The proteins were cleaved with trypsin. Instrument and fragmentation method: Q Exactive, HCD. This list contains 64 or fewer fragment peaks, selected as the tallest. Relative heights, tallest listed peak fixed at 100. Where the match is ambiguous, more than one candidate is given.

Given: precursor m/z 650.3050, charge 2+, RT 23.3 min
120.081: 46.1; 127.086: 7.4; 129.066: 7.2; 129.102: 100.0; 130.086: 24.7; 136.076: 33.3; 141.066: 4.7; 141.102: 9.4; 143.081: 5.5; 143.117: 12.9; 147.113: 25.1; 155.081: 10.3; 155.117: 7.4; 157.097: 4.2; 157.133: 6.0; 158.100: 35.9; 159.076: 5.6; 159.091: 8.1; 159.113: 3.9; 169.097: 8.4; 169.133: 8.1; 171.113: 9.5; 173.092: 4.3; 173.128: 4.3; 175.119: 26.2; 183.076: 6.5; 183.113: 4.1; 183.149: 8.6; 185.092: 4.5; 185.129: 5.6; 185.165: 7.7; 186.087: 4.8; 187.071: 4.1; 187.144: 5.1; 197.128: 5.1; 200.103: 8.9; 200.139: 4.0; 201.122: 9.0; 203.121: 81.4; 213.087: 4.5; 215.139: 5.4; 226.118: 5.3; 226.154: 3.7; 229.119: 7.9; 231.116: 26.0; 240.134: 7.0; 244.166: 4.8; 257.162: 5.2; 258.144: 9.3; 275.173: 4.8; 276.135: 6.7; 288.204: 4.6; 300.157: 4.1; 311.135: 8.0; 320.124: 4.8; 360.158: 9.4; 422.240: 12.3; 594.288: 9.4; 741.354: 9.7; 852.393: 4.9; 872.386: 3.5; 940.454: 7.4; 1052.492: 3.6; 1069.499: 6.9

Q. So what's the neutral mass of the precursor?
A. Mass (neutral) 1298.595 Da, computed as (m/z − 1.00728) × 2.

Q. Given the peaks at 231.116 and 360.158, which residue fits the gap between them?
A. That is a gap of 129.042, so it matches glutamate (E) (residue mass 129.043).

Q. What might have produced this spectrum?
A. MVEAQFGDFQK
Certainty: confident, 99%

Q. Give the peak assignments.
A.
120.081	immonium F
129.102	y1-H2O
130.086	y1-NH3
147.113	y1
203.121	a2
231.116	b2
257.162	y2-H2O
258.144	y2-NH3
275.173	y2
300.157	int VEA
320.124	int FGD
360.158	b3
422.240	y3
594.288	y5
741.354	y6
852.393	y7-NH3
940.454	y8
1069.499	y9